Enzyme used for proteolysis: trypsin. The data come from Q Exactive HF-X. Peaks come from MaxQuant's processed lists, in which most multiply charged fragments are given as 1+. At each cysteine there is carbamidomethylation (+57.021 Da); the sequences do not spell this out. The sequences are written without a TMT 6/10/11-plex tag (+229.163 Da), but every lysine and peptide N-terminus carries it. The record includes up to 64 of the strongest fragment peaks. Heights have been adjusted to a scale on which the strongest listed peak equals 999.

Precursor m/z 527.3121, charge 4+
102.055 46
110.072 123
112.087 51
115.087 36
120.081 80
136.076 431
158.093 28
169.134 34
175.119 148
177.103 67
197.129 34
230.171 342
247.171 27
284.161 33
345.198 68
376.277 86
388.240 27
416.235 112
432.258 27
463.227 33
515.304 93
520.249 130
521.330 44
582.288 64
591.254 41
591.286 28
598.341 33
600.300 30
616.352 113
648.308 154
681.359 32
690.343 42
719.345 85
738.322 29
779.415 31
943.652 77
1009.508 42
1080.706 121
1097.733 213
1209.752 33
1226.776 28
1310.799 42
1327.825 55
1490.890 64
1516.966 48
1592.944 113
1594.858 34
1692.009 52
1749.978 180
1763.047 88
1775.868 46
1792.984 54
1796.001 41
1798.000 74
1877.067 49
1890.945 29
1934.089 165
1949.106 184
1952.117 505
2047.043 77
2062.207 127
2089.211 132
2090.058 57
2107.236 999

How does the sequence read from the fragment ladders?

Precursor (4+) at m/z 527.3121: neutral mass 2105.219 Da.

y series, C-terminal residue first, counted from water plus a proton (19.018):
y1 376.277: +357.259 = K(+229.16)
y 1097.733: +721.456 = a gap that this step does not resolve
y 1226.776: +129.043 = E
y 1327.825: +101.049 = T
y 1490.890: +163.065 = Y
Intact peptide (MH+) less the final y ion: 615.34 = a gap that this step does not resolve

b fragments, read from the N-terminus, starting with one proton (1.007):
b1 345.198: +344.191 = D with the terminal +229.16
b2 416.235: +71.037 = A
b3 515.304: +99.069 = V
b4 616.352: +101.048 = T
b5 779.415: +163.063 = Y
b7 1009.508: +230.093 = perhaps E + T, or M + V (order unknown)

Reading, N- to C-terminus: DAVTYTE{721.456}K (unresolved stretches are given as masses).

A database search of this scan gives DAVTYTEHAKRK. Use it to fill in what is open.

The gap of 721.456 is HAK[TMT6plex]R, calculated 721.455.
The whole peptide comes to 2105.220 Da, against 2105.219 measured.

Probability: 99%
Peak annotations: {"y1": 376.277, "y5": 1097.733, "y6": 1226.776, "y7": 1327.825, "y8": 1490.890, "b1": 345.198, "b2": 416.235, "b3": 515.304, "b4": 616.352, "b5": 779.415, "b7": 1009.508, "y4-NH3": 943.652, "y5-NH3": 1080.706, "y6-NH3": 1209.752, "y7-NH3": 1310.799, "b4-H2O": 598.341, "b9-H2O 2+": 600.300, "a2": 388.240, "Imm-E": 102.055, "Imm-H": 110.072, "Imm-R-NH3": 112.087, "Imm-Y": 136.076, "cleaved tag": 230.171}